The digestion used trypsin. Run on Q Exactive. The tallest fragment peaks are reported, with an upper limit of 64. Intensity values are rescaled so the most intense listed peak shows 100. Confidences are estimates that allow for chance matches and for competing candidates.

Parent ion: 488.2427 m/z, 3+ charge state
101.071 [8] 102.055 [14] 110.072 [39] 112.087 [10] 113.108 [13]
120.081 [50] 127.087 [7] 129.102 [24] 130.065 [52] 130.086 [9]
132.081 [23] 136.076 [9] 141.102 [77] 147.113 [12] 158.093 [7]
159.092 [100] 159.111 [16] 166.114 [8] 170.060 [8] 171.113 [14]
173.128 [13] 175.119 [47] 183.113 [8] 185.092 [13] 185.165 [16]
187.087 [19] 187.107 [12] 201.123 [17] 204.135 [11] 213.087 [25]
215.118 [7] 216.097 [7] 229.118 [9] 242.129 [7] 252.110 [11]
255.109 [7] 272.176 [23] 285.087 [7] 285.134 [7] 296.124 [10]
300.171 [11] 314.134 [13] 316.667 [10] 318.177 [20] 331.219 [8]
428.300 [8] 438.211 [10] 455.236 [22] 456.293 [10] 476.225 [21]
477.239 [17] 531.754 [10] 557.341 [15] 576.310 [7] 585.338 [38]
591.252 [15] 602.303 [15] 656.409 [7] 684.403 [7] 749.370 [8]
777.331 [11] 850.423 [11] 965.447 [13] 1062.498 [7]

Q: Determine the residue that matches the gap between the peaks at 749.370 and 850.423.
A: Observed 101.053, residue mass 101.048, matched to threonine (T).

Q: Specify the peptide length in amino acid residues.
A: 12 residues long.

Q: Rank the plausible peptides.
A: IWTPDTFFHNGK (confidence 98%)

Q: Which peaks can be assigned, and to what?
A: 159.09 is immonium W; 120.08 is immonium F; 110.07 is immonium H; 129.10 is y1-H2O; 272.18 is a2; 455.24 is y4; 318.18 is y3; 602.30 is y5; 314.13 is TPD internal; 965.45 is y8; 147.11 is y1; 187.11 is y2-NH3; 204.14 is y2; 300.17 is b2; 850.42 is y7; 296.12 is TPD-H2O internal; 438.21 is y4-NH3; 531.75 is y9 2+; 130.09 is y1-NH3; 749.37 is y6; 1062.50 is y9

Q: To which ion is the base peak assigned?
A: That's immonium W at m/z 159.092, in other words the immonium ion of tryptophan.

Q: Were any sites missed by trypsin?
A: Missed cleavages: none.